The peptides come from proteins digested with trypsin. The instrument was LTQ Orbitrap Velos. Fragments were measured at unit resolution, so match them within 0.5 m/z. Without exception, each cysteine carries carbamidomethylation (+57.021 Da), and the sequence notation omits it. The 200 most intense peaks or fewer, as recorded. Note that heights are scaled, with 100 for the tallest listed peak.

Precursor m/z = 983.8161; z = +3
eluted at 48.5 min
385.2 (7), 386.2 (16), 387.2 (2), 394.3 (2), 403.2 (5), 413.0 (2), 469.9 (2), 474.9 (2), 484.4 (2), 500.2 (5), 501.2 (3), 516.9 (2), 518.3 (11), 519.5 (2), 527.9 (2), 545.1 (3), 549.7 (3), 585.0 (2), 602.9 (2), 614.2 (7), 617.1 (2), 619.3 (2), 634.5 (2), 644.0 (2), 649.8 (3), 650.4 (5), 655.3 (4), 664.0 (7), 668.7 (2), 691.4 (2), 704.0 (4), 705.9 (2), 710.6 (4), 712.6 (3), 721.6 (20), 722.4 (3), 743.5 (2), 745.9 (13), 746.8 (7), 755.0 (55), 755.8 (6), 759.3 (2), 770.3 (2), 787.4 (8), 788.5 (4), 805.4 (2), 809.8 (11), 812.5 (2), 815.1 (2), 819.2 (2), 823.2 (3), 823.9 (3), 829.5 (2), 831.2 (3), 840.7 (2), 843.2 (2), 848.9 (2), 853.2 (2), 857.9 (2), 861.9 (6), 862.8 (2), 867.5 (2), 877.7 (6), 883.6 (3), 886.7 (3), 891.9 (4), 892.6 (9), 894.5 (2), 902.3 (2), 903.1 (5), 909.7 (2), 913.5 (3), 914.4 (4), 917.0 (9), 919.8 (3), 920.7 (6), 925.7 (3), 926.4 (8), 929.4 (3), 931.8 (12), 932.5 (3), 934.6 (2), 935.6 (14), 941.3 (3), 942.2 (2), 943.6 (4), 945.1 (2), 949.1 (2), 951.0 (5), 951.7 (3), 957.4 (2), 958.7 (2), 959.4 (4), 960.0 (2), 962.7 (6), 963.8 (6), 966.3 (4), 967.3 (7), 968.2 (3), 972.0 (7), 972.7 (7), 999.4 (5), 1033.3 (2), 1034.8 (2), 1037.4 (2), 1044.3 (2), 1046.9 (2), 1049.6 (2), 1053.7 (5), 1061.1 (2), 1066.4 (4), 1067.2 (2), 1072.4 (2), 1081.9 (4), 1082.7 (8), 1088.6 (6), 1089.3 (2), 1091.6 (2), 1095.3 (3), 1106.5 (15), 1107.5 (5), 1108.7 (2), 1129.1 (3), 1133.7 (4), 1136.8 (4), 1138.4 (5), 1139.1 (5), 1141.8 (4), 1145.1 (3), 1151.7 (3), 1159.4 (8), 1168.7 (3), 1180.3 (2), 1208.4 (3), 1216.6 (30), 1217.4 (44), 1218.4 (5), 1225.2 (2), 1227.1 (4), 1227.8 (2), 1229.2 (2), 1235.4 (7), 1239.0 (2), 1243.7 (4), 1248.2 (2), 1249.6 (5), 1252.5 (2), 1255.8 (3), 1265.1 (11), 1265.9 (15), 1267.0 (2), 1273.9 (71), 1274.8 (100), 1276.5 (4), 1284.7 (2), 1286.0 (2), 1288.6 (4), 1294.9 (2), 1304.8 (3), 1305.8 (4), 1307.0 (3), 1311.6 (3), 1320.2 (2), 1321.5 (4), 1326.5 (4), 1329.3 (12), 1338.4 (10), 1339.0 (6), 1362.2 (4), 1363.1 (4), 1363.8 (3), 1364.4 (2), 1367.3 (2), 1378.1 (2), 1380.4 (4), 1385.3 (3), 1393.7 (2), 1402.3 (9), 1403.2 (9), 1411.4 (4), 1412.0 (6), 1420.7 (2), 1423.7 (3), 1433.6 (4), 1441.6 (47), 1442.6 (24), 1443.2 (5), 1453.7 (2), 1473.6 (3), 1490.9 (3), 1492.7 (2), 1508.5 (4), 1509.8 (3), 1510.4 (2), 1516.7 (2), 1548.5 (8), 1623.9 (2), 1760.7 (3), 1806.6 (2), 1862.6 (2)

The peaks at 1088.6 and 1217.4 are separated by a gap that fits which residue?
gap=128.8; residue=glutamate (E); residue mass=129.0

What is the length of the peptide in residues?
It contains 25 residues.

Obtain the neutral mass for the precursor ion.
2948.426 Da, where the mass equals 3 times (m/z − 1.00728).

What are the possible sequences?
VGHSIRHPDVEVDGFSELRWDDQQK
Chance of being right: 0.99

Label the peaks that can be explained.
y3-NH3 (386.2), y3-NH3 M+1 (387.2), y3 (403.2), y4 (518.3), y4 M+1 (519.5), b6 (650.4), b13++ or y18+++ (721.6), y12-H2O++ (745.9), y12++ (755.0), b7 (787.4), b7 M+1 (788.5), b23+++ (892.6), b17++ or y23+++ (931.8), b24+++ (935.6), b9 (999.4), y8 (1088.6), b21++ (1216.6), y9 (1217.4), y9 M+1 (1218.4), b22-H2O++ (1265.1), b22++ (1273.9), b23++ (1338.4), b24++ (1402.3), b13 (1441.6), b13 M+1 (1442.6)

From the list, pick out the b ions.
b6, b7, b9, b13, b21, b22, b23 and b24.

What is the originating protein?
Poly [ADP-ribose] polymerase 1 (PARP1, P09874), residues 60 to 84.